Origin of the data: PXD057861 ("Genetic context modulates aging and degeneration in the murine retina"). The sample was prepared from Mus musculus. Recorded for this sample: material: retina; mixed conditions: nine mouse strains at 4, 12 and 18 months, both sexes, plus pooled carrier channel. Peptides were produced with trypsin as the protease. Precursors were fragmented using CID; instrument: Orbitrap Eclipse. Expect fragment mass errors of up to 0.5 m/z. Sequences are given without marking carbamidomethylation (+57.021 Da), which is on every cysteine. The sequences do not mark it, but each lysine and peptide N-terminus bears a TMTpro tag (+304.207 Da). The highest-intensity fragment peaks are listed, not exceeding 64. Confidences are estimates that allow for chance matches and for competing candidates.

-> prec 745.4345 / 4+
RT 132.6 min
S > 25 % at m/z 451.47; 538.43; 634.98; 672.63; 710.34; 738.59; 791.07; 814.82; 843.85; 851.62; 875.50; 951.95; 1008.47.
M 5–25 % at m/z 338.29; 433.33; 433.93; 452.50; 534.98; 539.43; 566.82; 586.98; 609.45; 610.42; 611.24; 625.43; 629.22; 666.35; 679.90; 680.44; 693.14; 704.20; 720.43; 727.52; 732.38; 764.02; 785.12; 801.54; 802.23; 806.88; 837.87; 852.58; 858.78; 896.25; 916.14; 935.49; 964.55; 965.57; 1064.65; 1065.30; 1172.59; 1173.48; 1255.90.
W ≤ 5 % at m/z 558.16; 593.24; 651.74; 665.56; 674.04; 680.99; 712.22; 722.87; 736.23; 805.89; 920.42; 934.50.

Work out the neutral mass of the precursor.
2977.709 Da. Working: subtract the proton mass 1.00728 from the m/z, then multiply by 4.

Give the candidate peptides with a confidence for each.
QKPGIGLDAINDALLLEASIYR
Confidence: 0.99

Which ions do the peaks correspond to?
y2 338.29
b1 or y3-18 433.33
y3 451.47
y3 M+1 452.50
y4 538.43
y5 609.45
y5 M+1 610.42
y12-18^2+ 680.44
y6-18 720.43
y6 738.59
b10^2+ 801.54
y7 851.62
y7 M+1 852.58
b11^2+ 858.78
b12^2+ 916.14
b13^2+ 951.95
y8 964.55
y8 M+1 965.57
b14^2+ 1008.47
b15^2+ 1064.65
b19-18^2+ 1255.90

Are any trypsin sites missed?
No missed sites.

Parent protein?
Farnesyl pyrophosphate synthase (Fdps, Q920E5), residues 120 to 141.

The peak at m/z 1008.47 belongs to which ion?
m/z: 1008.47 | Ion: b14^2+ | Description: the first 14 residues (QKPGIGLDAINDAL), charge 2+

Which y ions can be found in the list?
y2, y3, y4, y5, y6, y7 and y8.